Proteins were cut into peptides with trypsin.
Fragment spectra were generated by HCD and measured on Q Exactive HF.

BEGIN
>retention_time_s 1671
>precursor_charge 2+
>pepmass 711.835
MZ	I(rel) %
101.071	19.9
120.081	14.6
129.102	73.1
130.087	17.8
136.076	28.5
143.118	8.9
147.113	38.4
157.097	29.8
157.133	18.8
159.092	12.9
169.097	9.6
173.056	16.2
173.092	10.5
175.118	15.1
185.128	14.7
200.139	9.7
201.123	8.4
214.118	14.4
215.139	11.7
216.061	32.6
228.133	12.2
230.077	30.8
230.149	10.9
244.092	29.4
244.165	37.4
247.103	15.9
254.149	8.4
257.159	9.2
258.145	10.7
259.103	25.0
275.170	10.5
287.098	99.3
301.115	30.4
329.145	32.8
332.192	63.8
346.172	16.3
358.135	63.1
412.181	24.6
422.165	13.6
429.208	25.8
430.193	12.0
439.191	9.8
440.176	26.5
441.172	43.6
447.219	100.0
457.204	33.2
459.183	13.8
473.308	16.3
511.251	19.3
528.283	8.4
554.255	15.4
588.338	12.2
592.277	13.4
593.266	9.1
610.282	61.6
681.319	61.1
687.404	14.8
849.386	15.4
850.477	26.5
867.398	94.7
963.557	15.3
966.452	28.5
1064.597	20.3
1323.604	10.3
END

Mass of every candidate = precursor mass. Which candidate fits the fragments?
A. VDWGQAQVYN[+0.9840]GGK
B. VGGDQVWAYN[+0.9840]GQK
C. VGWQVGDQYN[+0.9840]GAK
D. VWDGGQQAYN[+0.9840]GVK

Option B.

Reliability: very strong
Marked peaks:
147.113,y1
275.170,y2
332.192,y3
447.219,y4
610.282,y5
681.319,y6
867.398,y7
1323.604,y12
157.097,b2
214.118,b3
329.145,b4
457.204,b5
130.087,y1-NH3
257.159,y2-H2O
258.145,y2-NH3
429.208,y4-H2O
430.193,y4-NH3
439.191,b5-H2O
440.176,b5-NH3
129.102,a2
173.056,GD internal
200.139,QV-CO internal
228.133,QV internal
230.077,GGD internal
244.092,DQ internal
301.115,GDQ internal
358.135,GGDQ internal
101.071,imm. Q
136.076,imm. Y
159.092,imm. W